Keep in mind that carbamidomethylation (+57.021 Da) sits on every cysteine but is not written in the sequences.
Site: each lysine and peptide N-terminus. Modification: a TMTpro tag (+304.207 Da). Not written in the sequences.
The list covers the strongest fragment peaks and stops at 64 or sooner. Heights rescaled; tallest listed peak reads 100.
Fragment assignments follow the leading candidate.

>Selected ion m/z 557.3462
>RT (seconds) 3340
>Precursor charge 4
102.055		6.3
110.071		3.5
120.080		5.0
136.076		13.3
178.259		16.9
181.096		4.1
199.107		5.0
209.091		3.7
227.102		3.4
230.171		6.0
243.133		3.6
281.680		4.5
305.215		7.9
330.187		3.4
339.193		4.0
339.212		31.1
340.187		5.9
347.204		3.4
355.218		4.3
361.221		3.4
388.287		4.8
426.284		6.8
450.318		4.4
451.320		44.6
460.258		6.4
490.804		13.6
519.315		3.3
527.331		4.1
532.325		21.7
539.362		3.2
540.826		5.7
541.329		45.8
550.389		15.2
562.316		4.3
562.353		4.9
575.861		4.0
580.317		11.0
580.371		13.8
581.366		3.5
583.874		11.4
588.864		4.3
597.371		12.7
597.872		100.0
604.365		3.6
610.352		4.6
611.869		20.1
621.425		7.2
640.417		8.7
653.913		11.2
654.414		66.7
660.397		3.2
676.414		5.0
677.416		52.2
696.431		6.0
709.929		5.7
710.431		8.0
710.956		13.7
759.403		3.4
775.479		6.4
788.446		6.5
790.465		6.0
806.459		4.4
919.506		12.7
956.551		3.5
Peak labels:
- 597.872: b5++
- 654.414: b6++
- 677.416: y3+
- 541.329: b4++
- 451.320: y1+
- 339.212: y3++
- 532.325: b4-H2O++
- 710.956: b7++
- 490.804: b3++
- 305.215: cleaved tag
- 426.284: b2++
- 788.446: y4-H2O+
- 775.479: b8++
- 102.055: imm. E
- 340.187: internal IEP
- 199.107: internal EP-CO
- 562.353: y2-H2O+
- 281.680: y2-H2O++
- 806.459: y4+
- 588.864: b5-H2O++
- 209.091: internal EP-H2O
- 243.133: internal IE
- 227.102: internal EP
Proposed sequence: NKETLIIEPEK
Est. probability: 99%
Modified residues: only the fixed ones
Formula: C82[13C]21H175N17[15N]6O29
Calculated monoisotopic mass: 2225.3453 Da
Mass error: +4.7 ppm
Intensity explained: 62%
Protein match: Protein phosphatase 1 regulatory subunit 12A (Ppp1r12a, Q9DBR7)
Neutral mass: 2225.356 Da
Order not fixed by the main ion series: N1-K2, P9-E10

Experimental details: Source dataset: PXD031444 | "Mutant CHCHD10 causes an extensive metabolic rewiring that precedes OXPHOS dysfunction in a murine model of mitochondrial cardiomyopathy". Material from Mus musculus was analysed. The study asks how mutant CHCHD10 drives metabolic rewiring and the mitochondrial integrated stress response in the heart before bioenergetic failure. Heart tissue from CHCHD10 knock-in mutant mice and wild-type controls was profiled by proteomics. Recorded for this sample: material: heart. Enzymatic digestion was performed using trypsin. Measured on Orbitrap Fusion Lumos (HCD).